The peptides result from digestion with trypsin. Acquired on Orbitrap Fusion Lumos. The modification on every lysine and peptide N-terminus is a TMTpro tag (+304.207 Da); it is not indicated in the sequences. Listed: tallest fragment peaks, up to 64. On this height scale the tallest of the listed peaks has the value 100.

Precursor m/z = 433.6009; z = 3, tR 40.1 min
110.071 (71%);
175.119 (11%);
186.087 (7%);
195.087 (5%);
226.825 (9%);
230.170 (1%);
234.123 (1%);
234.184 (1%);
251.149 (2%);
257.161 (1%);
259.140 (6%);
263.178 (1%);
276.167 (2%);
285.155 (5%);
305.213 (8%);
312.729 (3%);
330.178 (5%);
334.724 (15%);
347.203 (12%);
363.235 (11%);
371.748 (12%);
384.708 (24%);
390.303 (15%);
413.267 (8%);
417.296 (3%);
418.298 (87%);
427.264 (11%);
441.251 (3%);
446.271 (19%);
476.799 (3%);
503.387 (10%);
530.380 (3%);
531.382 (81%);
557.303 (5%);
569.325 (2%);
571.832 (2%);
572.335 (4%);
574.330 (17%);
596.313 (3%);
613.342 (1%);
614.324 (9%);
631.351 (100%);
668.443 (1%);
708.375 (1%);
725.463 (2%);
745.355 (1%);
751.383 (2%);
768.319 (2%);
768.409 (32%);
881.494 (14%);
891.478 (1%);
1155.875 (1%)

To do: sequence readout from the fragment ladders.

The precursor appears at m/z 433.6009 with charge 3+; its neutral mass is 1297.781 Da.

From a start of water plus a proton (19.018), the y ions read from the C-terminal end:
y1 175.119: +156.101 = R
y2 276.167: +101.048 = T
y3 347.203: +71.036 = A
y4 446.271: +99.068 = V
y5 574.330: +128.059 = Q
y6 631.351: +57.021 = G
y7 768.409: +137.058 = H
y8 881.494: +113.085 = L/I
Mass difference, last y ion to MH+: 417.29 = L/I with the terminal +304.21

b ladder (N-terminus first), start = proton (1.007):
b1 418.298: +417.291 = L/I with the terminal +304.21
b2 531.382: +113.084 = L/I
b3 668.443: +137.061 = H
b4 725.463: +57.020 = G

The peptide in the match is LIHGQVATR, at 1297.779 Da by calculation. The mass differences alone cannot distinguish L from I.

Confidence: secure
Assigned peaks: 175.119 -> y1 +R; 276.167 -> y2 +T; 347.203 -> y3 +A; 446.271 -> y4 +V; 574.330 -> y5 +Q; 631.351 -> y6 +G; 768.409 -> y7 +H; 384.708 -> y7(2+); 881.494 -> y8 +I; 441.251 -> y8(2+); 418.298 -> b1 +L; 531.382 -> b2 +I; 668.443 -> b3 +H; 334.724 -> b3(2+); 725.463 -> b4 +G; 363.235 -> b4(2+); 427.264 -> b5(2+) +Q; 476.799 -> b6(2+) +V; 259.140 -> y2-NH3; 330.178 -> y3-NH3; 557.303 -> y5-NH3; 613.342 -> y6-H2O; 614.324 -> y6-NH3; 751.383 -> y7-NH3; 390.303 -> a1; 503.387 -> a2; 186.087 -> int GQ; 195.087 -> int HG; 251.149 -> int IH; 285.155 -> int GQV; 110.071 -> H immonium; 305.213 -> whole tag